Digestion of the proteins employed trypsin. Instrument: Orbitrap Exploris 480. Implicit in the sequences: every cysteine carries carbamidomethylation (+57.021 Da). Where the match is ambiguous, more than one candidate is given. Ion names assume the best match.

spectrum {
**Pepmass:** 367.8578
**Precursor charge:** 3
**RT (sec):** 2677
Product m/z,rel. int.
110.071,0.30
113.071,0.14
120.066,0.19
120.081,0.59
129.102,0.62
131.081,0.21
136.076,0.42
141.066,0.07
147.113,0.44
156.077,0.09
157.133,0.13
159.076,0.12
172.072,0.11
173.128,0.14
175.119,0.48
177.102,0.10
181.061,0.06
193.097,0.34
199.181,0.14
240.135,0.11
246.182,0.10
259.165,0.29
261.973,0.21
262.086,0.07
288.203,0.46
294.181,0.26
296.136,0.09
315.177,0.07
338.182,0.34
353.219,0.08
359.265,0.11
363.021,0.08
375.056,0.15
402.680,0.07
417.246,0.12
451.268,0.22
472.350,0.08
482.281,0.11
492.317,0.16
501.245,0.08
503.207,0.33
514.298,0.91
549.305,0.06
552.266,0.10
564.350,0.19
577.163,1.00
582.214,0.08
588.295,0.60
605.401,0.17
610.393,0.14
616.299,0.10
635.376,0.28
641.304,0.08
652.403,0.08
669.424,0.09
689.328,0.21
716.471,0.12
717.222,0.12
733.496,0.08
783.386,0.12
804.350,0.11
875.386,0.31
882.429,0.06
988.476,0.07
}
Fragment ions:
m/z 147.11: y1 +K
m/z 294.18: y2 +F
m/z 552.27: y4 +EE
m/z 689.33: y5 +H
m/z 804.35: y6 +D
m/z 402.68: y6^2
m/z 875.39: y7 +A
m/z 988.48: y8 +L
m/z 129.10: y1-H2O
m/z 199.18: a2
m/z 110.07: imm(H)
m/z 120.08: imm(F)
First choice: LLADHEEFK, 99%
Modifications: none
Molecular formula: C50H76N12O16
Theoretical neutral mass: 1100.5502 Da
Mass error: +1.2 ppm
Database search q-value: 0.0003